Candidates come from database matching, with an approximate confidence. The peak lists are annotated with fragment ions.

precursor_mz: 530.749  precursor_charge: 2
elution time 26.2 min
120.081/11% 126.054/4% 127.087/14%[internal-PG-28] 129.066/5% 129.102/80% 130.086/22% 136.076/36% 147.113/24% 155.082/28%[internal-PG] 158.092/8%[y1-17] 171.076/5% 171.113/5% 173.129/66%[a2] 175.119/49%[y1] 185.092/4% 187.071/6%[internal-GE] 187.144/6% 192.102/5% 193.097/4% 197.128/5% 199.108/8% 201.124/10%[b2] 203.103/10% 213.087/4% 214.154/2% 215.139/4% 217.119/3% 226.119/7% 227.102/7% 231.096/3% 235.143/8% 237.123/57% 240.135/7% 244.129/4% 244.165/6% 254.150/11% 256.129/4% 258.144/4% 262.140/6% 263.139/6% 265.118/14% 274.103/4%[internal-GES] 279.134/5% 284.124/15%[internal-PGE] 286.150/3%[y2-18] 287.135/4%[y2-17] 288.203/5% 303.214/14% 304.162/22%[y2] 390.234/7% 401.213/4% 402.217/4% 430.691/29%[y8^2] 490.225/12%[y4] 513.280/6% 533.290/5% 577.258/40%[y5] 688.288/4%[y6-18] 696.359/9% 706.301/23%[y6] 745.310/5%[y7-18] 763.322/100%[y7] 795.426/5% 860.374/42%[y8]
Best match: SLPGESGEER, 99%
PTMs: none
Formula: C42H69N13O19
Backbone bonds with an ion: 7 of 9
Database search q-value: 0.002
Neutral mass: 1059.483 Da
Order taken from the database: S1-L2, G7-E8

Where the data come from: Proteins were proteolysed with trypsin. MS instrument: Q Exactive | fragmentation: HCD.